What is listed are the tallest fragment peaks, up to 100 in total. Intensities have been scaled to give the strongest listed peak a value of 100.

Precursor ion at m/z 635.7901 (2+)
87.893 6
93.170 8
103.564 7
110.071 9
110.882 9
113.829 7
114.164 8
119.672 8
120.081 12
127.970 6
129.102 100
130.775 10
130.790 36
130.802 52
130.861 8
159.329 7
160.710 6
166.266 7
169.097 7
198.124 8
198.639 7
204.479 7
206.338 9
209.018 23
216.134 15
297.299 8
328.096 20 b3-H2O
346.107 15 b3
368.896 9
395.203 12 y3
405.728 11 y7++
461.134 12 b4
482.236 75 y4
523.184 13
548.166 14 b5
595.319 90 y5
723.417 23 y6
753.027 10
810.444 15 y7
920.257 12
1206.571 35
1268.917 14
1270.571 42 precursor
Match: (pyro)-QSM(ox)DSKLSGRY [99%]
PTMs: cyclisation to pyroglutamate on the N-terminus and oxidation on M3 | Calculated mass: 1269.5660 Da | Error: -0.2 ppm | Explained intensity: 41% | Bond coverage: 6 of 10 | Protein match: Small acidic protein (SMAP, O00193) | Position in protein: 86-96 | Neutral mass: 1269.566 Da

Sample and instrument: The material is from Homo sapiens. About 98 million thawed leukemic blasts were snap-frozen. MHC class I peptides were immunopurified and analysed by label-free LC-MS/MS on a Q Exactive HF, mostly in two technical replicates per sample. Experimental condition: material: leukemic blasts; clinical group: acute myeloid leukemia; extract: MHC class I peptides. These are peptides measured without any protease digest. Note that the instrument was Q Exactive HF.